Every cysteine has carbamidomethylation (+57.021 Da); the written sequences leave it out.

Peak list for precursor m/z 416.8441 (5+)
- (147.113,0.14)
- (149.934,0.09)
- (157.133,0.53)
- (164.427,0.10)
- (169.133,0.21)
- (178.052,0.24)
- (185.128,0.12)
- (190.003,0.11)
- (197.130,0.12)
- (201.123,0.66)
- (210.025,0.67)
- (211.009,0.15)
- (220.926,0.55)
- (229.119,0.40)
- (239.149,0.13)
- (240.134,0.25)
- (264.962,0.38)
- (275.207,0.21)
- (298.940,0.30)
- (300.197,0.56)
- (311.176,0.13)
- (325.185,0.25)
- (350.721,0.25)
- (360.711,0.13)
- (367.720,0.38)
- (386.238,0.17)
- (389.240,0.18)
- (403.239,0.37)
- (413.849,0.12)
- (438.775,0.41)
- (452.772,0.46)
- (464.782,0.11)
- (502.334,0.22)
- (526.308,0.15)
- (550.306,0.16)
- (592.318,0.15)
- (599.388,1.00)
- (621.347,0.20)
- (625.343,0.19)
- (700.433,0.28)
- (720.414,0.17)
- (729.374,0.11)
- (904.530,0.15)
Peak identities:
y1: 147.113
a2: 157.133
internal PV-CO: 169.133
b2: 185.128
internal PV: 197.130
internal DL-CO: 201.123
internal DL: 229.119
y2: 275.207
y5^2+: 300.197
internal PVQ: 325.185
y6^2+: 350.721
b7^2+: 367.720
y3-NH3: 386.238
b8^2+: 403.239
b9^2+: 452.772
y8^2+: 464.782
y4: 502.334
b10^2+: 526.308
y5: 599.388
b12-H2O^2+: 625.343
y6: 700.433
b9: 904.530
First choice: ALKNLHGAVFTDLTPVQKK
Estimated confidence: 0.99
Modifications: none
Calculated mass: 2079.1841 Da
Intensity explained: 60%
Cleavages seen: 11 of 18
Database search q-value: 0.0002
Observed mass: 2079.184 Da

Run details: Species listed for the study: Leishmania tarentolae and Trypanosoma cruzi cruzi. Proteins were cut into peptides with trypsin. The mass spectrometer used for acquisition was Q Exactive.